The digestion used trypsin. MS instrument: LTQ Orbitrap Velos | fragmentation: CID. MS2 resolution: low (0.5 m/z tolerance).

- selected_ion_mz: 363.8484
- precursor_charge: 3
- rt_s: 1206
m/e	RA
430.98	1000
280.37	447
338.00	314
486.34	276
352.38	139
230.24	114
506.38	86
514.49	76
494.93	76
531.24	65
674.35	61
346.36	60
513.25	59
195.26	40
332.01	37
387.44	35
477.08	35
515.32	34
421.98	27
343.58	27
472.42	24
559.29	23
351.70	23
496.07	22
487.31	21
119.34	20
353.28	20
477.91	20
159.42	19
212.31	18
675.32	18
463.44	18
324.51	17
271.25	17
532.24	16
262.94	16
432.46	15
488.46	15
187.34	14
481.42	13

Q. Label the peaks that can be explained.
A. 559.29 y4+, 280.37 y4++, 674.35 y5+, 338.00 y5++, 387.44 y6++, 430.98 y7++, 494.93 y8++, 230.24 b2+, 531.24 b5+, 472.42 b8++, 513.25 b5-H2O+, 532.24 b5+ 13C, 675.32 y5+ 13C

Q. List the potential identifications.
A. TQSVDFQHK (confident, 99%)

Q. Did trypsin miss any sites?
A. The peptide contains none.

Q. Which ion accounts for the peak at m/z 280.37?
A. The peak at m/z 280.37 is assigned to y4++, which represents the last 4 residues (FQHK), charge 2+.

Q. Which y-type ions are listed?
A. y4, y5, y6, y7 and y8.